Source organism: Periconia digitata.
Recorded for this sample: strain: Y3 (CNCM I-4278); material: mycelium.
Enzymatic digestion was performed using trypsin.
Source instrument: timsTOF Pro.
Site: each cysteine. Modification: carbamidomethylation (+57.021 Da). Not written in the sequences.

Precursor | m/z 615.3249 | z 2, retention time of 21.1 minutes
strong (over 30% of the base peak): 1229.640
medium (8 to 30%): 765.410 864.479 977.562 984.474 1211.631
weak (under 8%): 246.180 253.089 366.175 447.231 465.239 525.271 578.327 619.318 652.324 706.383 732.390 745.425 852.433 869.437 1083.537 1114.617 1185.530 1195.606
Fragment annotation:
m/z 1229.640: precursor+
m/z 864.479: y7+
m/z 977.562: y8+
m/z 765.410: y6+
m/z 984.474: b8+
m/z 706.383: b6+
m/z 366.175: b3+
m/z 652.324: y5+
m/z 1114.617: y9+
m/z 465.239: b4+
m/z 253.089: b2+
m/z 578.327: b5+
m/z 1083.537: b9+
m/z 246.180: y2+
m/z 869.437: b7+
m/z 447.231: b4-H2O+
Match: DHIVLQYDVK (prob. 99%)
PTMs: none; Chemical formula: C56H88N14O17; Theoretical neutral mass: 1228.6452 Da; Share of listed intensity explained: 90%; Protein: Coatomer subunit gamma (PDIGIT_LOCUS10839, A0A9W4ULW2); Species: Periconia digitata; Neutral mass: 1228.635 Da; Residues whose order the peaks leave open: none